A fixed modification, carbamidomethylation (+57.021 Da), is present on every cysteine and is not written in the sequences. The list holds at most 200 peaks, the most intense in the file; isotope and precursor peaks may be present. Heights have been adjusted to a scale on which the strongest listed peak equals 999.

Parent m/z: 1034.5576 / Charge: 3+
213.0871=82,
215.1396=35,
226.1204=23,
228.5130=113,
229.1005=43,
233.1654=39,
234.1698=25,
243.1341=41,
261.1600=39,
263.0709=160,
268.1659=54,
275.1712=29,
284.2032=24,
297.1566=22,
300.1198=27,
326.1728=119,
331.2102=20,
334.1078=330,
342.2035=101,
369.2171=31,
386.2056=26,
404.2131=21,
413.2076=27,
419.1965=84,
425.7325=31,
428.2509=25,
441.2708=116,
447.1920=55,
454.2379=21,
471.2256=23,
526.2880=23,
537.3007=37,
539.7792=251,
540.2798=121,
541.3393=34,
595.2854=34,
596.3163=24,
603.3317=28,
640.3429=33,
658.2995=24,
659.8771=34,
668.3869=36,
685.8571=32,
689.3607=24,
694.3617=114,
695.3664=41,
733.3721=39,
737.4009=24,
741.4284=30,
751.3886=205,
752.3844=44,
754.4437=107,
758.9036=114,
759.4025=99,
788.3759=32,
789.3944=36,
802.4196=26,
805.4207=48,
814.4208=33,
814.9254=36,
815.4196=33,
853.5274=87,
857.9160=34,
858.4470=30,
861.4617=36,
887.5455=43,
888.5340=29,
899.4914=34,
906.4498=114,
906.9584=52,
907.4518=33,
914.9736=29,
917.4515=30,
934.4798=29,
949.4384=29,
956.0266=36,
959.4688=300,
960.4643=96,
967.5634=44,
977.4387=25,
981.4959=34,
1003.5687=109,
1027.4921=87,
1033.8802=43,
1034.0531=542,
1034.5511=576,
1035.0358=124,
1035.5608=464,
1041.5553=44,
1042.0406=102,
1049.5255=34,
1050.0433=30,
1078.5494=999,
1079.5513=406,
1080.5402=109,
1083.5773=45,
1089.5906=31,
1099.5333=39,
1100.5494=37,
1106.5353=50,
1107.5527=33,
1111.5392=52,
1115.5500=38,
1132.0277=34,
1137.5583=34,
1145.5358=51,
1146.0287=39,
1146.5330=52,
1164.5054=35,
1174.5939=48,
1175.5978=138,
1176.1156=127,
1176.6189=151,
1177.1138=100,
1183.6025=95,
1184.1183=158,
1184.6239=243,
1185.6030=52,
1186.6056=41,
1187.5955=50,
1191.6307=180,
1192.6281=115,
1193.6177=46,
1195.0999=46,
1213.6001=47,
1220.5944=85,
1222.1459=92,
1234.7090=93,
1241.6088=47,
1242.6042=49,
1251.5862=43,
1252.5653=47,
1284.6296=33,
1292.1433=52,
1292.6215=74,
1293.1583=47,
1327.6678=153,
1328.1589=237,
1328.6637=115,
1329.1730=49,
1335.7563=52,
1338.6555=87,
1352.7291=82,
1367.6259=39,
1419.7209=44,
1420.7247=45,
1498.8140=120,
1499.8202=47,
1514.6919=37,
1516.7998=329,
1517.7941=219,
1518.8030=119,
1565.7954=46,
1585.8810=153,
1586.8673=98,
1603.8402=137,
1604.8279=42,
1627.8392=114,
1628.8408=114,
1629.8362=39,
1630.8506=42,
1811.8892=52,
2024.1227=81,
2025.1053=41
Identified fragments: y3+ +GVR at 331.2102 | y6+ +PHQ[Deamidated] at 694.3617 | y7+ +G at 751.3886 | y8++ +V at 425.7325 | y9+ +M at 981.4959 | y10+ +P at 1078.5494 | y10++ at 539.7792 | y11+ +L at 1191.6307 | y11++ at 596.3163 | y13+ +DI at 1419.7209 | y14+ +P at 1516.7998 | y14++ at 758.9036 | y15+ +S at 1603.8402 | y15++ at 802.4196 | y17++ +TY at 934.4798 | y22++ at 1174.5939 | b4+ at 428.2509 | b5+ +I at 541.3393 | b7+ +NV at 754.4437 | b8+ +V at 853.5274 | b9+ +N at 967.5634 | b12+ +GPI at 1234.7090 | b13+ +T at 1335.7563 | b13++ at 668.3869 | b14+ +Y at 1498.8140 | b15+ +S at 1585.8810 | b17++ +PD at 899.4914 | b18++ +I at 956.0266 | b19+ +L at 2024.1227 | b22++ +PMV at 1176.1156 | b3-H2O+ at 297.1566 | b7-NH3++ at 369.2171 | b13-NH3++ at 659.8771 | b19-H2O++ at 1003.5687 | precursor+++ at 1034.5511 | int(PD) at 213.0871 | int(IT) at 215.1396 | int(PM) at 229.1005 | int(GPI) at 268.1659 | int(SPD) at 300.1198 | int(PDI) at 326.1728 | int(DII) at 342.2035 | int(SPDI) at 413.2076 | y10++ isotope at 540.2798 | y6+ isotope at 695.3664 | y14++ isotope at 759.4025 | y10+ isotope at 1079.5513 | b22++ isotope at 1176.6189 | b22++ 2nd isotope at 1177.1138 | y11+ isotope at 1192.6281 | y13+ isotope at 1420.7247 | b14+ isotope at 1499.8202 | y14+ isotope at 1517.7941 | y14+ 2nd isotope at 1518.8030
Suggested sequence: KADIINVVNGPITYSPDILPMVGPHQ[Deamidated]GVR
Confidence: fairly high
Mods: deamidation on Q26
Calculated mass: 3100.6379 Da
Backbone bonds with an ion: 18 of 28
Protein's organism: Mus musculus
Precursor neutral mass: 3100.651 Da

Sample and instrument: This one is from Mus musculus. Sample details: material: primary hepatocytes; genotype: liver-specific Cluh knockout. Protease: trypsin. Acquired on Q Exactive with HCD.